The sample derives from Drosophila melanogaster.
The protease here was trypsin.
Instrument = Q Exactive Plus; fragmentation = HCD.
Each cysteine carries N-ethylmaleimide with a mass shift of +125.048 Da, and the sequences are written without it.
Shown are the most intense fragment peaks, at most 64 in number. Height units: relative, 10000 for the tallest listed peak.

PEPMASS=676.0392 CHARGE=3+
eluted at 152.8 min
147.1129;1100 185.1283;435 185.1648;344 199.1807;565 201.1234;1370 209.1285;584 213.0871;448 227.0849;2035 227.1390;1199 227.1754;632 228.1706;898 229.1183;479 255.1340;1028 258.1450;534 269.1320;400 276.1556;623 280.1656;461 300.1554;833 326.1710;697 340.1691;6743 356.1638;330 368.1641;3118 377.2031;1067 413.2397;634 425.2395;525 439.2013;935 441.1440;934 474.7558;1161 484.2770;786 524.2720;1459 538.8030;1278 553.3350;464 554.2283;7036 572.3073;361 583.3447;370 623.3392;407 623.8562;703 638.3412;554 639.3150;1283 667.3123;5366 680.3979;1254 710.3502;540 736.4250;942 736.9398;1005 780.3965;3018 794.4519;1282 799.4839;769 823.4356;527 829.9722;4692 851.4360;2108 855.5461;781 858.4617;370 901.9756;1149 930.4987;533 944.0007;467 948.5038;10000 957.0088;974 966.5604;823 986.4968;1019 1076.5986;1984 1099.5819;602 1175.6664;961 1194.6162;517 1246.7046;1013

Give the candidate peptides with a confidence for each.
{"[Delta:H(2)C(2)]-ICADIIAVKPDLVFTEK": "90%"}

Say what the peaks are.
y1 (147.1129); IA internal (185.1283); II-CO internal (199.1807); DI-CO internal (201.1234); PD internal (213.0871); II internal (227.1754); VK internal (228.1706); DI internal (229.1183); y2-H2O (258.1450); y2 (276.1556); ADI internal (300.1554); PDL internal (326.1710); a2 (340.1691); b2 (368.1641); y3 (377.2031); ADII internal (413.2397); PDLV internal (425.2395); b3 (439.2013); y8^2+ (474.7558); y4 (524.2720); y9^2+ (538.8030); b4 (554.2283); PDLVF internal (572.3073); y5 (623.3392); y11^2+ (623.8562); a5 (639.3150); b5 (667.3123); y12^2+ (680.3979); y6 (736.4250); y13^2+ (736.9398); b6 (780.3965); y14^2+ (794.4519); a7 (823.4356); y15^2+ (829.9722); b7 (851.4360); y8-H2O (930.4987); y16^2+ (944.0007); y8 (948.5038); y9 (1076.5986); y11 (1246.7046)

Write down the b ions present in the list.
b2, b3, b4, b5, b6 and b7.

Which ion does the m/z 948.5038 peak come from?
The ion y8 gives the peak at m/z 948.5038; it corresponds to the last 8 residues (PDLVFTEK), charge 1+.

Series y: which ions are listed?
y1, y2, y3, y4, y5, y6, y8, y9, y11, y12, y13, y14, y15 and y16.

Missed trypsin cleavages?
Missed sites: 0.